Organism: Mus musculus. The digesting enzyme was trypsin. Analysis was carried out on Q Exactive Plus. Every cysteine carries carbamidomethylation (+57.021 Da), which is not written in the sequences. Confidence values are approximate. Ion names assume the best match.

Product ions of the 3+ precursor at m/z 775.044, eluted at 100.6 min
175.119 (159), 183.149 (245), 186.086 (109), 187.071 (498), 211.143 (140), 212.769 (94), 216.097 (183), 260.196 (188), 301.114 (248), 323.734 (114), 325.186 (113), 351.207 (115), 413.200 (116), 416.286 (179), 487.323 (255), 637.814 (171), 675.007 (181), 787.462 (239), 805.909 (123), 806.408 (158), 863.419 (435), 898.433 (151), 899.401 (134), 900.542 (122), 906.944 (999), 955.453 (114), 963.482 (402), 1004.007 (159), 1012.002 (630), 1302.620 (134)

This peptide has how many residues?
The peptide has 22 residues.

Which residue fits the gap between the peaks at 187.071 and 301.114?
Difference 114.043, in line with asparagine (N) (residue mass 114.043).

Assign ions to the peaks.
260.196 [y2 +LK], 416.286 [y4 +GV], 487.323 [y5 +A], 787.462 [y8 +NSV], 900.542 [y9 +I], 805.909 [y15(2+)], 863.419 [y16(2+) +D], 906.944 [y17(2+) +S], 963.482 [y18(2+) +L], 1012.002 [y19(2+) +P], 675.007 [y19(3+)], 187.071 [b2 +GE], 301.114 [b3 +N], 898.433 [y17-NH3(2+)], 183.149 [int PL-CO], 211.143 [int PL], 216.097 [int QS], 325.186 [int NPL], 413.200 [int PLSD], 806.408 [y15(2+) iso1]

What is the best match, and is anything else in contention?
GENPLSDEQSNHDINSVAGVLK
Certainty: 0.99